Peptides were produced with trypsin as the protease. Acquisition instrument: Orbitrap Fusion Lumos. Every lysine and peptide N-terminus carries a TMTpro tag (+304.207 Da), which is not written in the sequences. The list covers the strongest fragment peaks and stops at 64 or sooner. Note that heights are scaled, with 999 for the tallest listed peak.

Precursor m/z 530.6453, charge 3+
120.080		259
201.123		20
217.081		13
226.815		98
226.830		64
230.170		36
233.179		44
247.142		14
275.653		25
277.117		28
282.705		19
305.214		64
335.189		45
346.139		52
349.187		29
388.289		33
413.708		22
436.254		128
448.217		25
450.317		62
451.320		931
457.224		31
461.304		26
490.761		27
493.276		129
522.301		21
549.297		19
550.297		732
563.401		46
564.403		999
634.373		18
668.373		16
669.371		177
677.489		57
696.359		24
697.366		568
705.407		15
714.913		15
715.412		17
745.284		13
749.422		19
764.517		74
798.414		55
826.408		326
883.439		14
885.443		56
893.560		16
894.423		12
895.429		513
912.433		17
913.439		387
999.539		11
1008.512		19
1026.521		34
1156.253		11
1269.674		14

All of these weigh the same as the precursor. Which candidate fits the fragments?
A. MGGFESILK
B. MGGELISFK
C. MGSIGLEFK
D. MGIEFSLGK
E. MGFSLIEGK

Candidate A.

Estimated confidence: 99%
Annotated peaks:
120.080 → Imm-F
201.123 → int(SI)
217.081 → int(ES)
277.117 → int(FE)
282.705 → y2 2+
305.214 → cleaved tag
436.254 → b1
451.320 → y1
493.276 → b2
522.301 → a3
550.297 → b3
564.403 → y2
669.371 → a4
677.489 → y3
697.366 → b4
764.517 → y4
798.414 → a5
826.408 → b5
885.443 → a6
893.560 → y5
895.429 → b6-H2O
913.439 → b6
1008.512 → b7-H2O
1026.521 → b7